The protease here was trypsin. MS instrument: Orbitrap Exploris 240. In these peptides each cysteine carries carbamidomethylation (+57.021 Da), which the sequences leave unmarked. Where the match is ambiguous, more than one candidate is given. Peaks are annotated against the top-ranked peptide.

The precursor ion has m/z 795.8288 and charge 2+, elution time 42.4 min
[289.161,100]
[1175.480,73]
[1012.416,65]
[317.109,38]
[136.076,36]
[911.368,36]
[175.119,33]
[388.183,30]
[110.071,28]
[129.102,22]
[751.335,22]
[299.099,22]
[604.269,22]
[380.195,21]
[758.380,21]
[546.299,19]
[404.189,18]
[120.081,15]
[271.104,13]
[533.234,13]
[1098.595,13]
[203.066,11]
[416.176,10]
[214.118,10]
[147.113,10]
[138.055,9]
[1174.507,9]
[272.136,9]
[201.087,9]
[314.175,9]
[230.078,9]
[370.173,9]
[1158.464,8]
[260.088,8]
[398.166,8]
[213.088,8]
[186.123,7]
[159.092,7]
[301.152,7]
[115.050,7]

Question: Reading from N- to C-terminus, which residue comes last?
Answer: That is arginine (R).

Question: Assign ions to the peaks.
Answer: 175.119 = y1 +R; 289.161 = y2 +N; 404.189 = y3 +N(deam); 533.234 = y4 +E; 604.269 = y5 +A; 751.335 = y6 +F; 911.368 = y7 +C; 1012.416 = y8 +T; 1175.480 = y9 +Y; 203.066 = b2 +SD; 260.088 = b3 +G; 317.109 = b4 +G; 416.176 = b5 +V; 272.136 = y2-NH3; 299.099 = b4-H2O; 398.166 = b5-H2O; 388.183 = a5; 115.050 = internal GG; 201.087 = internal AE; 214.118 = internal GGV; 230.078 = internal N(deam)N; 120.081 = immonium F; 136.076 = immonium Y

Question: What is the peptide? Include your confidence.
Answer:
#1 SDGGVYTCFAEN(deam)NR | confident

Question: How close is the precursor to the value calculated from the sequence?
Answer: Taking 795.8281 as the calculated m/z, the error equals +0.9 ppm.

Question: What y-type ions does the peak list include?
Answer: y1, y2, y3, y4, y5, y6, y7, y8 and y9.

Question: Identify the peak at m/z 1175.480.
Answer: The peak at m/z 1175.480 is the ion y9, which here means the last 9 residues (YTCFAENNR), charge 1+.

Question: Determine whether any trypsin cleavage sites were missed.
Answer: There are none.